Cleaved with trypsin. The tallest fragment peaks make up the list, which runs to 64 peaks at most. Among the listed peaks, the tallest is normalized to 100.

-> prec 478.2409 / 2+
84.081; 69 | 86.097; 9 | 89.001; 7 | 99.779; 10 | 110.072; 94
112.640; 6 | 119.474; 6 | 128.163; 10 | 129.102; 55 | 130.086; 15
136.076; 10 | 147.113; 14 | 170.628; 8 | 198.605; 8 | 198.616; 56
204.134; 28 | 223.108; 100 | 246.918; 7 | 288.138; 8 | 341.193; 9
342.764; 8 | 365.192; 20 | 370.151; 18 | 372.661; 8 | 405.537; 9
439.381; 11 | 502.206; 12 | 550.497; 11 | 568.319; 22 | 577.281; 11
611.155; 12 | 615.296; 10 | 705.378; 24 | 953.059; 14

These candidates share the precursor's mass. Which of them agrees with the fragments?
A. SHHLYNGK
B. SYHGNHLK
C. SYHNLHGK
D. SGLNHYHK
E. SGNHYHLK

C

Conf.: 0.99
Marked peaks: 147.11 [y1] | 204.13 [y2] | 341.19 [y3] | 568.32 [y5] | 705.38 [y6] | 502.21 [b4] | 615.30 [b5] | 129.10 [y1-H2O] | 130.09 [y1-NH3] | 370.15 [b3-H2O] | 223.11 [a2] | 365.19 [internal HNL] | 84.08 [Imm-K-NH3] | 86.10 [Imm-L/I] | 110.07 [Imm-H] | 136.08 [Imm-Y]